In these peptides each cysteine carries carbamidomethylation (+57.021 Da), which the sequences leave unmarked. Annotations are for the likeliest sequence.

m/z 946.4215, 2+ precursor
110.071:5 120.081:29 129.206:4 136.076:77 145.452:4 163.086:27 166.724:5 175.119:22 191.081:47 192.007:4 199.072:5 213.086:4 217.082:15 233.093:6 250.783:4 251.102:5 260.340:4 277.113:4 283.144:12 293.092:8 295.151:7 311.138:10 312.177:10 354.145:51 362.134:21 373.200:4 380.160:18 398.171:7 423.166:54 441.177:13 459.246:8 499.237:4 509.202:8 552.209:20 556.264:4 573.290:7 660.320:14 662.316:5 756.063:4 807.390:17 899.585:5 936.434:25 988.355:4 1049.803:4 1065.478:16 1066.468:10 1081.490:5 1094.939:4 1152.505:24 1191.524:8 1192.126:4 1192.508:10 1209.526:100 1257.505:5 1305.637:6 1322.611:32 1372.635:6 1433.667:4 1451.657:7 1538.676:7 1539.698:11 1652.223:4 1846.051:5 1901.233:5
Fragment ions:
* 175.12 = y1+
* 312.18 = y2+
* 459.25 = y3+
* 573.29 = y4+
* 660.32 = y5+
* 807.39 = y6+
* 936.43 = y7+
* 1065.48 = y8+
* 1152.51 = y9+
* 1209.53 = y10+
* 1322.61 = y11+
* 1451.66 = y12+
* 1538.68 = y13+
* 191.08 = b1+
* 354.15 = b2+
* 441.18 = b3+
* 295.15 = y2-NH3+
* 556.26 = y4-NH3+
* 1191.52 = y10-H2O+
* 1192.51 = y10-NH3+
* 423.17 = b3-H2O+
* 552.21 = b4-H2O+
* 163.09 = a1+
* 199.07 = int SE-H2O
* 217.08 = int SE
* 233.09 = int YS-H2O
* 251.10 = int YS
* 110.07 = imm. H
* 120.08 = imm. F
* 136.08 = imm. Y
Putative peptide: (+43.01)-FYSEIGSEEFSNFHR [firm]
Mods: carbamylation on the N-terminus
Elemental formula: C85H114N22O28
Calculated monoisotopic mass: 1890.8173 Da
Intensity explained: 76%
Bond coverage: 14 of 14
Source protein: UDP-glucose:glycoprotein glucosyltransferase 1 (UGGT1, Q9NYU2)
Protein's organism: Homo sapiens

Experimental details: Sample organism: Homo sapiens. Experimental condition: clinical group: histologically normal; time: adult; material: lung; extract: basic reversed-phase peptide fractionation; method: basic reversed-phase fractionation, LTQ Orbitrap Velos; fraction: 10. Acquired with HCD fragmentation.